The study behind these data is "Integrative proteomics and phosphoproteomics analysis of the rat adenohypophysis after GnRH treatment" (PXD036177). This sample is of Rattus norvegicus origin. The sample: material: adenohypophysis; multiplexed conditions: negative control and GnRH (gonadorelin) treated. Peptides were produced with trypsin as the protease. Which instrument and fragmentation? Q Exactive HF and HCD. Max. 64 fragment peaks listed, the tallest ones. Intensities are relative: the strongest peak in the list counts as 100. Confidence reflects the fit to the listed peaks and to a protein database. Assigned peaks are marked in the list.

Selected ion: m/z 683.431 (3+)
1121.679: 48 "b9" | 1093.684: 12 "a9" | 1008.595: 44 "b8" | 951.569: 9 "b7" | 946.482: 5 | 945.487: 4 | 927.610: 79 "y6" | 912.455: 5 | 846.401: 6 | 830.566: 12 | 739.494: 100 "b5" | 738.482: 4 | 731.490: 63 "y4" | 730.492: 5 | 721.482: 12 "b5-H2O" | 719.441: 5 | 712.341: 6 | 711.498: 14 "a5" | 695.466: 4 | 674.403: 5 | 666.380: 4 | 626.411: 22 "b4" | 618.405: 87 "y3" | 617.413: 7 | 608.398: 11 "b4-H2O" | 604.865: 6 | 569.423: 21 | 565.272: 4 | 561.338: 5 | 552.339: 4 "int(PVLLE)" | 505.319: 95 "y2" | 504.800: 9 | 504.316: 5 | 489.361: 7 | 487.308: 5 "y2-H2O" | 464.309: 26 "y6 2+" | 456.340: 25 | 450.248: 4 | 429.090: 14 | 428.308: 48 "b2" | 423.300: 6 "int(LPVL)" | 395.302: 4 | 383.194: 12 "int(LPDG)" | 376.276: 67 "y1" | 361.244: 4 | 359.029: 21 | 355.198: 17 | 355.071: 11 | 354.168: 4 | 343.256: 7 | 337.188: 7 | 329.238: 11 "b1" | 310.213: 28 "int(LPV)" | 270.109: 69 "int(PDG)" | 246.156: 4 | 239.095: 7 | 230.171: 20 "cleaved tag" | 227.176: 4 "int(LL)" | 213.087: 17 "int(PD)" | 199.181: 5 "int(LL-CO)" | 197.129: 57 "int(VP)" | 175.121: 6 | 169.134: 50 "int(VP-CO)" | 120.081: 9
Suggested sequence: (tmt)-VVPTLPDGLPVLLEK(tmt)
Match confidence: 99%
Modified residues: a TMT 6/10/11-plex tag on the N-terminus and a TMT 6/10/11-plex tag on K15
Formula: C91[13C]8H168N18[15N]2O25
Cleavages seen: 11 of 14
From protein: Ubinuclein-2 (Ubn2, D4A666)
Species: Rattus norvegicus
Order taken from the database: P3-T4, P6-D7, P10-V11